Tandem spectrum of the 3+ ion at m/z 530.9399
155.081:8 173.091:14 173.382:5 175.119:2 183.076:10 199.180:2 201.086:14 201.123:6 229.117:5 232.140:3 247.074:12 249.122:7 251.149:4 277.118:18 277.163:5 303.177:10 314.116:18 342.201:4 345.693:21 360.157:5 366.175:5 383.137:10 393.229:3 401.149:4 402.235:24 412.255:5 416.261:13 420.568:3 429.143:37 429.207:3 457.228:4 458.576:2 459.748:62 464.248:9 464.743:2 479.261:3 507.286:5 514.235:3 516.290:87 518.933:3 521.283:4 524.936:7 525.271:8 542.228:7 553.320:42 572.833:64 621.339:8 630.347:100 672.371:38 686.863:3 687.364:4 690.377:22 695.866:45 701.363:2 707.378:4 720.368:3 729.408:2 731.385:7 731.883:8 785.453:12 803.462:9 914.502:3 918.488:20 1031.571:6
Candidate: EAMDLIDLHHLAGR
Match confidence: 0.99
PTMs: none
Formula: C68H111N21O21S
Calculated mass: 1589.7984 Da
Error: -0.3 ppm
Matched intensity: 84%
Bond coverage: 13 of 13
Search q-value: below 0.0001
Protein's organism: Ferrimicrobium acidiphilum
Residues the ladder does not order: none
Annotated peaks:
173.091 → a2
175.119 → y1
183.076 → b2-H2O
201.086 → b2
201.123 → int DL-CO
229.117 → int DL
232.140 → y2
247.074 → int MD
251.149 → int LH
277.163 → y5(2+)
303.177 → y3
314.116 → b3-H2O
342.201 → int DLI
345.693 → y6(2+)
360.157 → int MDL
366.175 → int DLH
402.235 → y7(2+)
416.261 → y4
420.568 → y11(3+)
429.143 → b4-H2O
457.228 → int DLID
459.748 → y8(2+)
464.248 → y12(3+)
479.261 → int IDLH
507.286 → y9-H2O(2+)
516.290 → y9(2+)
524.936 → p-H2O(3+)
525.271 → p-H2O(3+) iso1
542.228 → b5-H2O
553.320 → y5
572.833 → y10(2+)
621.339 → y11-H2O(2+)
630.347 → y11(2+)
686.863 → y12-H2O(2+)
687.364 → y12-H2O(2+) iso1
690.377 → y6
695.866 → y12(2+)
731.385 → y13(2+)
731.883 → y13(2+) iso1
803.462 → y7
918.488 → y8
1031.571 → y9

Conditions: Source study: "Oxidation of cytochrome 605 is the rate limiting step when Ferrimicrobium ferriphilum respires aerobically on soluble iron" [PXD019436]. The sample comes from Ferrimicrobium acidiphilum DSM 19497. Conditions of this sample: strain: DSM 19497; material: cells. The protease used was trypsin. Spectra were acquired by HCD fragmentation; the instrument was Orbitrap Fusion.